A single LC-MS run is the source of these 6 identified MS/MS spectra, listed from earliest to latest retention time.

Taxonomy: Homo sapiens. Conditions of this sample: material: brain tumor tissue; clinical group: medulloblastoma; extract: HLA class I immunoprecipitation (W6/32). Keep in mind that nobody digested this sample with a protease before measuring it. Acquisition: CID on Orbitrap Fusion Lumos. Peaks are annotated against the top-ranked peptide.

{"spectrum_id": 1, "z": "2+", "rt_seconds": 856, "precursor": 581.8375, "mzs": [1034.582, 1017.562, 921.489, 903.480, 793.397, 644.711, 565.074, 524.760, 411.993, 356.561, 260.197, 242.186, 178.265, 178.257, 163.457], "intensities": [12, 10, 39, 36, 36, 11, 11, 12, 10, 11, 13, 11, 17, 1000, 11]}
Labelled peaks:
y2 260.197
y7 793.397
y8 921.489
y9 1034.582
b2 242.186
b8 903.480
Possible sequences:
1. KLKSTESELK [fairly confident]
Monoisotopic mass: 1161.6605 Da

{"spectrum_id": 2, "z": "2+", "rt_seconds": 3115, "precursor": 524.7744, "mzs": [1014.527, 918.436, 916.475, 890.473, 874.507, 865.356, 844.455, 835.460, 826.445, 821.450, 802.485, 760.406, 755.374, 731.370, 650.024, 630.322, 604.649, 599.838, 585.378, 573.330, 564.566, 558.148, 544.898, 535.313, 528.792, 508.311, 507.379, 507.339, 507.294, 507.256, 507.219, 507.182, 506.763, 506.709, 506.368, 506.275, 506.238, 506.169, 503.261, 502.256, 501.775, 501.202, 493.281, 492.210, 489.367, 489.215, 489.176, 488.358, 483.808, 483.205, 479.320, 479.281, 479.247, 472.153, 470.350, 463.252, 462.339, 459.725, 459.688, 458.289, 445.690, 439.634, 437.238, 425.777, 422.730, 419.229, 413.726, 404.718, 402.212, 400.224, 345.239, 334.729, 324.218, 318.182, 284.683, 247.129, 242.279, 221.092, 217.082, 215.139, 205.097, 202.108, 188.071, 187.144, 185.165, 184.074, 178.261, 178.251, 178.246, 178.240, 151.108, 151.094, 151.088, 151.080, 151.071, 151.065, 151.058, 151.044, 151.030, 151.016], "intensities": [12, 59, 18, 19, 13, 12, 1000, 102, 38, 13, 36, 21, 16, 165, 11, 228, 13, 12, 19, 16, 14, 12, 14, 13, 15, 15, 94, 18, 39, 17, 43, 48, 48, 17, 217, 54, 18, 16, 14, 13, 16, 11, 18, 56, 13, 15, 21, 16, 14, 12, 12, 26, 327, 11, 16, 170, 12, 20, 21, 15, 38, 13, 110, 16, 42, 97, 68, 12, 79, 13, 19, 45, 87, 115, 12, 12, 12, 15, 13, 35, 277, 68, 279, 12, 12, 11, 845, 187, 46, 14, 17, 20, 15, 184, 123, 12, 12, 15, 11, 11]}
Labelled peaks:
y1 205.097
y2 318.182
y3 419.229
y7 890.473
b6 630.322
b7 731.370
b8 844.455
b8²⁺ 422.730
b8-H2O 826.445
b8-H2O²⁺ 413.726
Possible sequences:
1. SADRTVTLW [fairly confident]
Monoisotopic mass: 1047.5349 Da

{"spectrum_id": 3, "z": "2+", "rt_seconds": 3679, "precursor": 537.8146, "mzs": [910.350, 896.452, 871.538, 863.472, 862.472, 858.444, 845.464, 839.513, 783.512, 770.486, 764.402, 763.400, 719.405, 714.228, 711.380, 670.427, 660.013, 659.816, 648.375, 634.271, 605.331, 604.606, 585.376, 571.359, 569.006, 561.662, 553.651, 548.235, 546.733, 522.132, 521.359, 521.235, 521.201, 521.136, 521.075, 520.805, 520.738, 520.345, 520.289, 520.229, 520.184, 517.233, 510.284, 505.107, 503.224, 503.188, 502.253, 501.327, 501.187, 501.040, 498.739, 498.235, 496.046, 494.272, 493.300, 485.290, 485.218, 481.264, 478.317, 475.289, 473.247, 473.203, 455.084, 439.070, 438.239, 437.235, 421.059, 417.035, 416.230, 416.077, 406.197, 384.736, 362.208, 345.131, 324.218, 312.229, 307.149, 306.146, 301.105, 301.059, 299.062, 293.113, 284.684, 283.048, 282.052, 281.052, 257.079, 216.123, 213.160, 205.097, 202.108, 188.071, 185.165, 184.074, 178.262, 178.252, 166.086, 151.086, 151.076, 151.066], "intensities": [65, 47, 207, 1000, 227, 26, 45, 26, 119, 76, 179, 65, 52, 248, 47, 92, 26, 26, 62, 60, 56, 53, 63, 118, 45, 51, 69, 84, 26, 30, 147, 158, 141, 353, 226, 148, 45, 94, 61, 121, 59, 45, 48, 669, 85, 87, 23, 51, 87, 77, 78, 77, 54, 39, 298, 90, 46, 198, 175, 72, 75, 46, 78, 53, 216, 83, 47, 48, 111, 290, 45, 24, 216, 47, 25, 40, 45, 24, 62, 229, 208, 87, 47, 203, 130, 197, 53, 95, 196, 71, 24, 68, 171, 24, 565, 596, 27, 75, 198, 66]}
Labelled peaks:
y1 205.097
y2 306.146
y5 648.375
y6 763.400
y7 862.472
b2 213.160
b3 312.229
a2 185.165
Possible sequences:
1. VIVDTKITW [fairly confident]
Monoisotopic mass: 1073.6121 Da

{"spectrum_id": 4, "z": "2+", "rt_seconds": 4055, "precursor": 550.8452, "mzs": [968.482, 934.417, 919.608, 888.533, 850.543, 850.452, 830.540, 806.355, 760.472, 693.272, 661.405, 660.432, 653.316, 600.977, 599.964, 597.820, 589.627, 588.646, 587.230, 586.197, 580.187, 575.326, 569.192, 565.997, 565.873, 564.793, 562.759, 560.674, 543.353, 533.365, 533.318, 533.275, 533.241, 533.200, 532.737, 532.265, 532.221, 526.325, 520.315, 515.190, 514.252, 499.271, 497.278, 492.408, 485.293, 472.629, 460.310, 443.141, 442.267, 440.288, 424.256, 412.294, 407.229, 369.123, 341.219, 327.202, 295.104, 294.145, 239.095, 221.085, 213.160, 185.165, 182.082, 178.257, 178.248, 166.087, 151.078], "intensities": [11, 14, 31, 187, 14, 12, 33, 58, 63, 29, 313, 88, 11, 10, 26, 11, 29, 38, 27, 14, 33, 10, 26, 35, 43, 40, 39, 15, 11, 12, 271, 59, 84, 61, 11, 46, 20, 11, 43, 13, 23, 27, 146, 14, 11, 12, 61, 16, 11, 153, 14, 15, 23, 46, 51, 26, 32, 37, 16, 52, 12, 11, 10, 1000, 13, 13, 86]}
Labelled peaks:
y1 182.082
y5 661.405
y6 760.472
y8 888.533
b2 213.160
b4 341.219
b5 440.288
b9 919.608
b9²⁺ 460.310
a2 185.165
a5 412.294
Possible sequences:
1. VLGAVPRLLY [fairly confident]
Monoisotopic mass: 1099.6754 Da

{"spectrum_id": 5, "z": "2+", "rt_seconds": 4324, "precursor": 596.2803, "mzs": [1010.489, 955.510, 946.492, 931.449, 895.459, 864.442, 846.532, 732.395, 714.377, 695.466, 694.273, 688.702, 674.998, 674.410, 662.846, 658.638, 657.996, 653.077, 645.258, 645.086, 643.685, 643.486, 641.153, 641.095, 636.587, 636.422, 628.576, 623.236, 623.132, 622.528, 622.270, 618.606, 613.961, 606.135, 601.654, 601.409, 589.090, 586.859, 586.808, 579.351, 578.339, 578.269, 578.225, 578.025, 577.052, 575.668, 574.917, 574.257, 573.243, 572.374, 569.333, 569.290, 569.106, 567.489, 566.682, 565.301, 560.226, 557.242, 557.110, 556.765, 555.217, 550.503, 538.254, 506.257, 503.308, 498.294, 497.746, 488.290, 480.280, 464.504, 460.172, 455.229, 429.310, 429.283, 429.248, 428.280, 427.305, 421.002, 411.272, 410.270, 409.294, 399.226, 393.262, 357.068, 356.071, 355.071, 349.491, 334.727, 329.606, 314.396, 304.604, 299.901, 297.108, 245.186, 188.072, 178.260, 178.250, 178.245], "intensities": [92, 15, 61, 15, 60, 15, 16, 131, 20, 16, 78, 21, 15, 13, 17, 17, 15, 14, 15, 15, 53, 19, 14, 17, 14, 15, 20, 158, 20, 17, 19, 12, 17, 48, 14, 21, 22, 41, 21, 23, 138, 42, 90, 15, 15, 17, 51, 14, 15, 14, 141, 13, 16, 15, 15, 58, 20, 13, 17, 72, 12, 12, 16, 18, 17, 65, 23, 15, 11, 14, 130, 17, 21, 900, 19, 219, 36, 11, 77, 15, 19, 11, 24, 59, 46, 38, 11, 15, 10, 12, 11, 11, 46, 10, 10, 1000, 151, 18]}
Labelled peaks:
y2 297.108
y3 460.172
y4 623.236
y5 694.273
b4 399.226
b5 498.294
b6 569.333
b7 732.395
b8 895.459
b9 1010.489
b5-H2O 480.280
b7-H2O 714.377
Possible sequences:
1. LLGDVAYYDY [confident]
Monoisotopic mass: 1190.5496 Da

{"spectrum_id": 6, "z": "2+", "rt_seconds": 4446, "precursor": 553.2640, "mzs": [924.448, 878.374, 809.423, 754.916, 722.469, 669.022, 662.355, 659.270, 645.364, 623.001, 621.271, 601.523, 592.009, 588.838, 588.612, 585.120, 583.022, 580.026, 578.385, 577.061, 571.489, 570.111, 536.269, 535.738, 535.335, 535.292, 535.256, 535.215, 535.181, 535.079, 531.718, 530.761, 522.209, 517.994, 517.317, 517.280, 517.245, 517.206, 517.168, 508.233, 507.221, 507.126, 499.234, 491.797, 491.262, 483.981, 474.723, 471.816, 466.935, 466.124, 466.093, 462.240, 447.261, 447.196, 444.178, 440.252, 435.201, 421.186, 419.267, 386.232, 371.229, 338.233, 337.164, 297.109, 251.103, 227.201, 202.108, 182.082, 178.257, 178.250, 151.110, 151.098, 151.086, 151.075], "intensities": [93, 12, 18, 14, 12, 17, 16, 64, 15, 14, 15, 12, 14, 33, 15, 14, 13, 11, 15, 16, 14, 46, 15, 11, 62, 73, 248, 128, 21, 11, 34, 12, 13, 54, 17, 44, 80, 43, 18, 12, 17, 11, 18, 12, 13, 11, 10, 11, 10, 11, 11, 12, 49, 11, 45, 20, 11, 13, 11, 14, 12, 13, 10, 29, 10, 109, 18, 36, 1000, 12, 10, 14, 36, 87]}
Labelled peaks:
y1 182.082
y2 297.109
y3 444.178
y5 659.270
b4 447.261
b6 662.355
b7 809.423
b8 924.448
a4 419.267
Possible sequences:
1. YIGINTFDY [fairly confident]
Monoisotopic mass: 1104.5128 Da